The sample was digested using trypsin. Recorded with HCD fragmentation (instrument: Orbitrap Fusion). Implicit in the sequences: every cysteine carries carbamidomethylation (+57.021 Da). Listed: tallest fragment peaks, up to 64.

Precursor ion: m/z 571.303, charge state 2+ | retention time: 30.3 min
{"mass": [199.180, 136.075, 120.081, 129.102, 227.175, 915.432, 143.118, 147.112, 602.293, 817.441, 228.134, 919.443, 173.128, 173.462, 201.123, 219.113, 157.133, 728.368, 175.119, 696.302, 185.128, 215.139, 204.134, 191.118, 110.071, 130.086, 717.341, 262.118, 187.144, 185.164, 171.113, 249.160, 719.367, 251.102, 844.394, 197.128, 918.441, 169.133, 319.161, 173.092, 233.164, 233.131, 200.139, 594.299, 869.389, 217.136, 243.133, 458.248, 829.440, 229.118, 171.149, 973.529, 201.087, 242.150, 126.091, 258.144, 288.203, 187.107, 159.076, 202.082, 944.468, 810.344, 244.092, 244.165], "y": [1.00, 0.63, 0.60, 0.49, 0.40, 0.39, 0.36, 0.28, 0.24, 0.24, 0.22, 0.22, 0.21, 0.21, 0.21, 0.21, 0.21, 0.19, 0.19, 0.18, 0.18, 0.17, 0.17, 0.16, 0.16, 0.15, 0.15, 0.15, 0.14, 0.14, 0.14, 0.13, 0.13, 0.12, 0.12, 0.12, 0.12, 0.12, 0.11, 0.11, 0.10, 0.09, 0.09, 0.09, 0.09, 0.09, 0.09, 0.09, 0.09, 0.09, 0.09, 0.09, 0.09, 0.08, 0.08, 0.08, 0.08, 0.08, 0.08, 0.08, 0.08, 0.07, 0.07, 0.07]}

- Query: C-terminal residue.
  The residue is lysine (K).

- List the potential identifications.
  IIAGANPWN(+0.98)GK (near certain)

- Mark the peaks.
  129.10 -> y1-H2O | 130.09 -> y1-NH3 | 147.11 -> y1 | 187.11 -> y2-NH3 | 199.18 -> a2 | 204.13 -> y2 | 227.18 -> b2 | 242.15 -> int(IAG) | 319.16 -> y3 | 602.29 -> y5 | 844.39 -> y8 | 915.43 -> y9

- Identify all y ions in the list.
  y1, y2, y3, y5, y8 and y9.

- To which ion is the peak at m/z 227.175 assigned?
  At m/z 227.175 the ion is b2, which denotes the first 2 residues (II), charge 1+.

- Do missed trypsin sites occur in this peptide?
  Zero.